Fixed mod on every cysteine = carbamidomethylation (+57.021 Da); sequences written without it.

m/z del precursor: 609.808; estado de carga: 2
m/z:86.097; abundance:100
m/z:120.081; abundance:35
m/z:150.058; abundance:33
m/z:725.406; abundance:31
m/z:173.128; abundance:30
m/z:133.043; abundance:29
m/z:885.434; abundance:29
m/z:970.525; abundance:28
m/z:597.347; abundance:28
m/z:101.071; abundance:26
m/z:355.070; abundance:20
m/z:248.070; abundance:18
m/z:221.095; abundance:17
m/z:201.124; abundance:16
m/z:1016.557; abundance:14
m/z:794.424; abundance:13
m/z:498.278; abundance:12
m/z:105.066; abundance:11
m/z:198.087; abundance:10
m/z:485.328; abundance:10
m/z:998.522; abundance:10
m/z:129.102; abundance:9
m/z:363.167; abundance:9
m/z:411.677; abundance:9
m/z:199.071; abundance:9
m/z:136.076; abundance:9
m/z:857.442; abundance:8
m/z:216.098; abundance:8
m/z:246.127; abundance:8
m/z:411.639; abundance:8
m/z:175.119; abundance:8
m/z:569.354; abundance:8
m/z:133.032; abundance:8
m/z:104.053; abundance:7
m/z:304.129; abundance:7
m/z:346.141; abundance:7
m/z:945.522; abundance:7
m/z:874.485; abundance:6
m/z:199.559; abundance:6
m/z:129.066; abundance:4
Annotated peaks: 150.06: y1 +M, 221.10: y2 +A, 498.28: b5, 597.35: b6 +V, 725.41: b7 +Q, 885.43: b8 +C, 998.52: b9 +L, 569.35: a6, 857.44: a8, 970.53: a9, 86.10: imm. L/I, 101.07: imm. Q, 104.05: imm. M, 133.04: imm. C(cam)
Sequence: RLGNGVQCLAM
Reliability: very strong, 99%
Modified residues: only the fixed ones | Formula: C49H87N17O15S2 | Monoisotopic mass: 1217.6009 Da | Matched intensity: 55% | Bonds covered: 6 of 10 | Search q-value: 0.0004 | Taxon: Homo sapiens | Precursor neutral mass: 1217.601 Da | Termini: one end was not made by the enzyme

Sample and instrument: The sample originates from Homo sapiens. Sample conditions: material: neutrophil extracellular trap proteins (nuclease-released); treatment: PMA (phorbol 12-myristate 13-acetate); dose: 50 nM; time: 4 h stimulation; medium: RPMI 1640 with 2% human AB serum. Digestion was done with trypsin. Instrument of acquisition: Q Exactive.